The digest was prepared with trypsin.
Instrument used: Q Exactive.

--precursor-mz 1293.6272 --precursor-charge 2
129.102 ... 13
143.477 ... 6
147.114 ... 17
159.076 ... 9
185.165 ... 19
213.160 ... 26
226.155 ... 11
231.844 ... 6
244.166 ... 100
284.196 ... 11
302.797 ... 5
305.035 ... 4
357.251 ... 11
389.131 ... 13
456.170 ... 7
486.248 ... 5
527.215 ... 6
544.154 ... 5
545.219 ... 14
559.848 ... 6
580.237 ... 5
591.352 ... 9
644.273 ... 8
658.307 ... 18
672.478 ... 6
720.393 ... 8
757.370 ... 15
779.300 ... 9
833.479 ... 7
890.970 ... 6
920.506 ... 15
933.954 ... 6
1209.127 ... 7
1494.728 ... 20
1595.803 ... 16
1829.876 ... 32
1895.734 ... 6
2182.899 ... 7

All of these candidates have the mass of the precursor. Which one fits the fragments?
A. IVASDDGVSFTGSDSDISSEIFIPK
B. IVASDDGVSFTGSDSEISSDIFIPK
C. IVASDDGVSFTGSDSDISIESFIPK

C (IVASDDGVSFTGSDSDISIESFIPK). Matches (b and y ions) = 13 for A, 11 for B and 15 for C.

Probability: 99%
Interpreted peaks:
- 129.10: y1-18
- 147.11: y1
- 159.08: internal AS
- 185.17: a2
- 213.16: b2
- 226.16: y2-18
- 244.17: y2
- 284.20: b3
- 357.25: y3
- 389.13: internal ASDD
- 486.25: b5
- 591.35: y5
- 658.31: b7
- 720.39: y6
- 757.37: b8
- 833.48: y7
- 920.51: y8
- 1494.73: y14
- 1595.80: y15
- 1829.88: y17